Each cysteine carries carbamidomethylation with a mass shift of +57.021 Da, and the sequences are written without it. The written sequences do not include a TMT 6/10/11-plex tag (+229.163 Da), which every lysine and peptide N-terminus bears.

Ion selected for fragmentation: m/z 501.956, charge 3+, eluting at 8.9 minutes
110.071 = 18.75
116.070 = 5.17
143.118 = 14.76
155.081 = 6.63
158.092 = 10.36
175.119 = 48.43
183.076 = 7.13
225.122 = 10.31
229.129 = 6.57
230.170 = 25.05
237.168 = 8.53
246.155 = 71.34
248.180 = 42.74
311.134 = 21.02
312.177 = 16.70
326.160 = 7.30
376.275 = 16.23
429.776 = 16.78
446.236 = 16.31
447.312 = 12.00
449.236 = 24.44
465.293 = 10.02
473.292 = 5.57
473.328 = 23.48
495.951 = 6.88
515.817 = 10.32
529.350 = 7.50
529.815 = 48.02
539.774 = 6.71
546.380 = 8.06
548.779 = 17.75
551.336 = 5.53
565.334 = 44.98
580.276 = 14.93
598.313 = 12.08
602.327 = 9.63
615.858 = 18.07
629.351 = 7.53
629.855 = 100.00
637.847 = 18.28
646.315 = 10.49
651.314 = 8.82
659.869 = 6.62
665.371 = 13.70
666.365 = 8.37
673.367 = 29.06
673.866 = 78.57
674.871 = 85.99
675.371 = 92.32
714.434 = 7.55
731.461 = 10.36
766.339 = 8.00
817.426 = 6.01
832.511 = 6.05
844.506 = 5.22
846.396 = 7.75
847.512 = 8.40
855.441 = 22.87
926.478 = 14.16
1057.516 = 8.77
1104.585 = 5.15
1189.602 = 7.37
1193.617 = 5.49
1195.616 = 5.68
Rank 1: AKAEAEAEAR (confidence 0.99)
Explained intensity: 36%
Bond coverage: 8 of 9
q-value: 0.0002
Protein: MIF4G domain-containing protein (CTHT_0071550, G0SFP0)
Protein positions: 746-755
Measured neutral mass: 1502.846 Da
Explained peaks:
- y1, 175.119
- y2, 246.155
- y4, 446.236
- y6, 646.315
- y8, 846.396
- y9^2, 602.327
- b4^2, 429.776
- b5^2, 465.293
- b6^2, 529.815
- b7^2, 565.334
- b8^2, 629.855
- b9^2, 665.371
- y1-NH3, 158.092
- y2-NH3, 229.129
- prec-H2O^3, 495.951
- tag ion, 230.170

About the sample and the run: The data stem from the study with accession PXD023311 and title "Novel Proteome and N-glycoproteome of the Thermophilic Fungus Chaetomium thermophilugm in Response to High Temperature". The sample was prepared from Thermochaetoides thermophila. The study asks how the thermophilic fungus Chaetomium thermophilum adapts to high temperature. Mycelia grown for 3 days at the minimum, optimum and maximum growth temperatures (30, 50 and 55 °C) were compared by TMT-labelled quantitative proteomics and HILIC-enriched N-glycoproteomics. Sample conditions: strain: CGMCC 3.17990; material: mycelium; medium: CCM medium; time: 3 days growth; temperature: 30, 50 and 55 °C mixed in one TMT set; fraction: 3. Protease used: trypsin. Note that the data were acquired on Q Exactive Plus with HCD fragmentation.